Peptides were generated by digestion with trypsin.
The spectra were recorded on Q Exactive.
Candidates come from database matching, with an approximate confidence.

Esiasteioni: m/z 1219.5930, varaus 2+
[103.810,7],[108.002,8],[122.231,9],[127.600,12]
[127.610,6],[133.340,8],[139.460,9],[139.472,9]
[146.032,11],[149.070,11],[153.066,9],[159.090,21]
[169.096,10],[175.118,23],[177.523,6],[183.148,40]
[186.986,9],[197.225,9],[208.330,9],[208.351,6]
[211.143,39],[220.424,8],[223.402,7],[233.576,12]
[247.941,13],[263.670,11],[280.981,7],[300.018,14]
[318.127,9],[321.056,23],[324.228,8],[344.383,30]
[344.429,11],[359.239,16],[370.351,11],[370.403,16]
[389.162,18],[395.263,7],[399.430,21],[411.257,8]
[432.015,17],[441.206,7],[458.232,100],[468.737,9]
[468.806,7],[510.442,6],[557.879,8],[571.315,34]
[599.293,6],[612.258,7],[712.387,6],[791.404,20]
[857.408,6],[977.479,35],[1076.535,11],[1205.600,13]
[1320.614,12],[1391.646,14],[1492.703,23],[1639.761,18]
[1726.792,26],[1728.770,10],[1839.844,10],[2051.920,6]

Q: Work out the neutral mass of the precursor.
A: 2437.171 Da, obtained as 2 × (m/z − 1.00728).

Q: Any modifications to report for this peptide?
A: No.

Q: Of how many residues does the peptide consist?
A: Peptide length = 21 residues.

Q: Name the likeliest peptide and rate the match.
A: WMAPILSFTADEVWGYLPGER (very strong)

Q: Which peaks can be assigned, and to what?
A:
159.090 immonium W
169.096 int AP
175.118 y1
183.148 int PI-CO
211.143 int PI
318.127 b2
324.228 int PIL
389.162 b3
395.263 int APIL
411.257 int PILS
441.206 y4-NH3
458.232 y4
571.315 y5
599.293 b5
712.387 b6
791.404 y7
977.479 y8
1076.535 y9
1205.600 y10
1320.614 y11
1391.646 y12
1492.703 y13
1639.761 y14
1726.792 y15

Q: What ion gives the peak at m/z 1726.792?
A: The ion y15 accounts for m/z 1726.792: the last 15 residues (SFTADEVWGYLPGER), charge 1+.

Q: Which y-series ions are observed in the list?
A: y1, y4, y5, y7, y8, y9, y10, y11, y12, y13, y14 and y15.